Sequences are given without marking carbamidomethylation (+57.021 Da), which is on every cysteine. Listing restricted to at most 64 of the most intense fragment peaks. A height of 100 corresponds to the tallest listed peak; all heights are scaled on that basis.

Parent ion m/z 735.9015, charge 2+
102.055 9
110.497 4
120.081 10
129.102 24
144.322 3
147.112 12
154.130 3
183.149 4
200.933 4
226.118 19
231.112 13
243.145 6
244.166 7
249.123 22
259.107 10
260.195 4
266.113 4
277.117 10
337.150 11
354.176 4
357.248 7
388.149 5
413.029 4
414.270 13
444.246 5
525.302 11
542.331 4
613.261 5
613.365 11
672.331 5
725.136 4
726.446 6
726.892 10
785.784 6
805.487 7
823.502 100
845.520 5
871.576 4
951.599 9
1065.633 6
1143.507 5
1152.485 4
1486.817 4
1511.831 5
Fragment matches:
- 147.112: y1 +K
- 260.195: y2 +L
- 357.248: y3 +P
- 414.270: y4 +G
- 542.331: y5 +Q
- 613.365: y6 +A
- 726.446: y7 +L
- 823.502: y8 +P
- 951.599: y9 +K
- 1065.633: y10 +N
- 277.117: b2 +EF
- 129.102: y1-H2O
- 525.302: y5-NH3
- 259.107: b2-H2O
- 388.149: b3-H2O
- 102.055: a1
- 249.123: a2
- 726.892: parent-H2O^2+
- 243.145: int NK
- 354.176: int AQGP
- 120.081: Imm-F
Best match: EFENKPLAQGPLK (firm)
Intensity explained: 69%; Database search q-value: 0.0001; From protein: 5'-nucleotidase, cytosolic IB b (LOC115574610, A0A671Y2P5); Measured neutral mass: 1469.788 Da; Stretches of unproven order: E1-F2

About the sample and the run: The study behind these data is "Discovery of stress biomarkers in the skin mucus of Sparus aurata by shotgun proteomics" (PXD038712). Origin (species): Sparus aurata. Sample details: material: skin mucus; treatment: hypoxia. Enzymatic digestion was performed using trypsin. Data acquired on Q Exactive.